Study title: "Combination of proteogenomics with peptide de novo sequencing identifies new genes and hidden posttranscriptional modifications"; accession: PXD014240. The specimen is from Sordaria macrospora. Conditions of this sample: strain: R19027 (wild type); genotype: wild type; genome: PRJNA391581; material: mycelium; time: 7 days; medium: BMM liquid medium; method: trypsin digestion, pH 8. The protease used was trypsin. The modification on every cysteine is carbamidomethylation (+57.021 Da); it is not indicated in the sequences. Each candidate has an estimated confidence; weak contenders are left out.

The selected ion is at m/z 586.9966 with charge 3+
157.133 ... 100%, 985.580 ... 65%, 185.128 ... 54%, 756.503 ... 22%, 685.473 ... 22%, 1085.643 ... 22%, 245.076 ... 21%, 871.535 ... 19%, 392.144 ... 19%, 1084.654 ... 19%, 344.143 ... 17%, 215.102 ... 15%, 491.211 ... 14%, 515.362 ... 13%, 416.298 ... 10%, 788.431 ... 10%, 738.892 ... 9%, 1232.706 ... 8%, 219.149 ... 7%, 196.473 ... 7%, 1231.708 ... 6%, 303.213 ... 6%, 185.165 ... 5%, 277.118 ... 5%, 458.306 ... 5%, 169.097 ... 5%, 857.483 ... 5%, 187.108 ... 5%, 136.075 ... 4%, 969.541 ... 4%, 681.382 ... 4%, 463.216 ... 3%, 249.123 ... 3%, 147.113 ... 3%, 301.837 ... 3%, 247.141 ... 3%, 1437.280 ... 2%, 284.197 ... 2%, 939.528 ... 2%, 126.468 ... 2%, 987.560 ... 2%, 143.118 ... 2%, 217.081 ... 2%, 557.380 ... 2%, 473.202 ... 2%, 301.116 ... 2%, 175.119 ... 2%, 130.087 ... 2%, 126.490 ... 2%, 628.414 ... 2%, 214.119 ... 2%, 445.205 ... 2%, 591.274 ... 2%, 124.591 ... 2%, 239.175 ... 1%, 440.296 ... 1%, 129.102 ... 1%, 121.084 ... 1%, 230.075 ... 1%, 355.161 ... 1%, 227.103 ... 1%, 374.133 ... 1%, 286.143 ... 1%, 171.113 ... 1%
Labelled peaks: 147.113 -> y1, 303.213 -> y2, 416.298 -> y3, 515.362 -> y4, 685.473 -> y6, 756.503 -> y7, 871.535 -> y8, 985.580 -> y9, 1084.654 -> y10, 1231.708 -> y11, 185.128 -> b2, 284.197 -> b3, 129.102 -> y1-H2O, 130.087 -> y1-NH3, 157.133 -> a2, 143.118 -> int AV-CO, 171.113 -> int AV, 187.108 -> int VD-CO, 214.119 -> int VN, 215.102 -> int VD, 217.081 -> int DE-CO, 230.075 -> int ND, 245.076 -> int DE, 249.123 -> int EF-CO, 277.118 -> int EF, 301.116 -> int NDA, 344.143 -> int VDE, 374.133 -> int DEF-H2O, 392.144 -> int DEF, 440.296 -> int AVIR, 491.211 -> int VDEF, 1232.706 -> y11 isotope
Peptide candidates: {"AIVDEFVNDAVAVIRK": "99%"}
Mods: none
Monoisotopic mass: 1757.9676 Da
Precursor error: +0.2 ppm
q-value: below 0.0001
Observed mass: 1757.968 Da
Residues whose order the peaks leave open: A1-I2, D4-E5, V11-A12